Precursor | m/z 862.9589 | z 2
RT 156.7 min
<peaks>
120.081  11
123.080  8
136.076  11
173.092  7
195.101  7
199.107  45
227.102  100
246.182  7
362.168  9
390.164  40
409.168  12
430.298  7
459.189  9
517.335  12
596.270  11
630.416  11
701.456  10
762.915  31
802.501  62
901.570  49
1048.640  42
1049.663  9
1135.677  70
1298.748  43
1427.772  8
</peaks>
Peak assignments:
120.081 immonium F
136.076 immonium Y
173.092 a2
199.107 int PE-CO
227.102 int PE
246.182 y2
390.164 int PEY
409.168 b4-H2O
430.298 y4
517.335 y5
630.416 y6
701.456 y7
762.915 y14^2
802.501 y8
901.570 y9
1048.640 y10
1135.677 y11
1298.748 y12
1427.772 y13
Candidates:
1. EAPEYSFVTALSALVK: 99%
Formula: C80H125N17O25
Protein's organism: Chlamydomonas reinhardtii
Neutral mass: 1723.903 Da
Order taken from the database: E1-A2, A13-L14, V15-K16

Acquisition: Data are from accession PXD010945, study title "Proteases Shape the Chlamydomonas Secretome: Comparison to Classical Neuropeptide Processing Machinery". Taxon: Chlamydomonas reinhardtii. Conditions of this sample: material: soluble secretome of mating gametes; extract: SDS-PAGE gel slice, tryptic digest. Digestion was done with trypsin. Data acquired on Orbitrap Fusion.